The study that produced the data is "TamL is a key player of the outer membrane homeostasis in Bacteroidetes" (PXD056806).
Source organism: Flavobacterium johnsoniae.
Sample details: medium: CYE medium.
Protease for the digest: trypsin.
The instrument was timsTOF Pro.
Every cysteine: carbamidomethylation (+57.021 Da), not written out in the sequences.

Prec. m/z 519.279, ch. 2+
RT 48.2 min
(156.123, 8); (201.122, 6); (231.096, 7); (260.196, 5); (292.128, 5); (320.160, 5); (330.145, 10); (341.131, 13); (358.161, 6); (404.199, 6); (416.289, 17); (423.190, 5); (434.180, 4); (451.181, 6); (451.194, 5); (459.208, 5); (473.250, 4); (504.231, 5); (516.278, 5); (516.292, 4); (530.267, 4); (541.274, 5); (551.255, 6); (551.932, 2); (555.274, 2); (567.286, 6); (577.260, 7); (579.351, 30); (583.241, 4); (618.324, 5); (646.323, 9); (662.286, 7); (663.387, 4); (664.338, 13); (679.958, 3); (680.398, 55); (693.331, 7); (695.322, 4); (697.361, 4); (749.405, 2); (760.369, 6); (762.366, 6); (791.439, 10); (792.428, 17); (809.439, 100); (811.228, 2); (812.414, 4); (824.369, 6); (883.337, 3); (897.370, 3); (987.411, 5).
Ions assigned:
260.20  y2
416.29  y4
579.35  y5
680.40  y6
809.44  y7
358.16  b3
459.21  b4
201.12  a2
231.10  int(ET)
320.16  int(YGV)
451.18  int(ETYG)
Best match: DIETYGVIK
Reliability: near certain
Close rivals: none found
Modifications: none
Molecular formula: C47H76N10O16
Theoretical neutral mass: 1036.5441 Da
Neutral mass: 1036.543 Da